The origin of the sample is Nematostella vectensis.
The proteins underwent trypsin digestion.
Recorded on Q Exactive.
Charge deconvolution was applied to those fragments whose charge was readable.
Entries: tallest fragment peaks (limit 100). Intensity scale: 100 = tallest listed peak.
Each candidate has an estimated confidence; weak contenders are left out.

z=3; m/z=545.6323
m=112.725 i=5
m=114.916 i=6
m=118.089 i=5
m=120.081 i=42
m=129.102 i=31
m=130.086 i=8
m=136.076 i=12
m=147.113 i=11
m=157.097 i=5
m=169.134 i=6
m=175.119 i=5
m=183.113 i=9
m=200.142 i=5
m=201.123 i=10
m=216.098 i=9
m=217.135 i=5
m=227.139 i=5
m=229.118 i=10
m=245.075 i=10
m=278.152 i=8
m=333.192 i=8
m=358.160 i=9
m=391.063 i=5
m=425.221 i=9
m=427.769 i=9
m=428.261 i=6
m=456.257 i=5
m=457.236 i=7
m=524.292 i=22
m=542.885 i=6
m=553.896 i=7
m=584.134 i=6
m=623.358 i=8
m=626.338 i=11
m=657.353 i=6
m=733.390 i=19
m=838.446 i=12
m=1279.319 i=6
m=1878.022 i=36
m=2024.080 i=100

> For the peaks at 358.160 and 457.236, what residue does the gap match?
The interval measures 99.076 and matches valine (V), residue mass 99.068.

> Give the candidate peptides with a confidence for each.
{"LDEVLGGLSQVVFMK": 0.99}

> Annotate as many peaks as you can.
147.113 is y(1) +K, 278.152 is y(2) +M, 425.221 is y(3) +F, 524.292 is y(4) +V, 623.358 is y(5) +V, 838.446 is y(7) +SQ, 229.118 is b(2) +LD, 358.160 is b(3) +E, 457.236 is b(4) +V, 129.102 is y(1)-H2O, 130.086 is y(1)-NH3, 201.123 is a(2), 120.081 is imm. F

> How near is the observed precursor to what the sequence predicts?
The theoretical m/z is 545.6323, which gives an error of +0.1 ppm.